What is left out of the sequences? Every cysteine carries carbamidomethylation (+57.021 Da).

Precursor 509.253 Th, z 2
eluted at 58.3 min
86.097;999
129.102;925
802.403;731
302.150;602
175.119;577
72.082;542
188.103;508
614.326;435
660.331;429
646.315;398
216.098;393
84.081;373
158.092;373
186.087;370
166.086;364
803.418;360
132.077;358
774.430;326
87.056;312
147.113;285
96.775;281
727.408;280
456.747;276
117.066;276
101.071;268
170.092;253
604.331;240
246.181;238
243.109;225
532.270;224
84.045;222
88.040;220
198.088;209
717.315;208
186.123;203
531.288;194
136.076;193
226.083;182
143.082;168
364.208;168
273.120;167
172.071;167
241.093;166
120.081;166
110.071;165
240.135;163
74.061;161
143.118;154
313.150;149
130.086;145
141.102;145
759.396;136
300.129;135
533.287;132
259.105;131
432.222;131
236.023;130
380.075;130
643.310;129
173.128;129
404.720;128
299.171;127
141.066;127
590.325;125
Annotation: y1 at 175.119, y4 at 532.270, y5 at 660.331, y6 at 759.396, b2 at 172.071, b3 at 259.105, y1-NH3 at 158.092, y2-NH3 at 273.120, y5-NH3 at 643.310, b3-H2O at 241.093, immonium V at 72.082, immonium E-H2O at 84.045, immonium L/I at 86.097, immonium N at 87.056, immonium D at 88.040, immonium Q at 101.071
Sequence: GNSVQLEDR
Confidence: 99%
Modifications: none
Share of listed intensity explained: 29%
Bonds covered: 5 of 8
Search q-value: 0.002
Measured neutral mass: 1016.491 Da
Order taken from the database: G1-N2, L6-D8

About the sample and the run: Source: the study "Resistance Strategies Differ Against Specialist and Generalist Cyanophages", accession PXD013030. Experimental condition: organism: Synechococcus; treatment: cyanophage infection. Proteins were digested with trypsin. Fragment spectra were generated by HCD and measured on Q Exactive.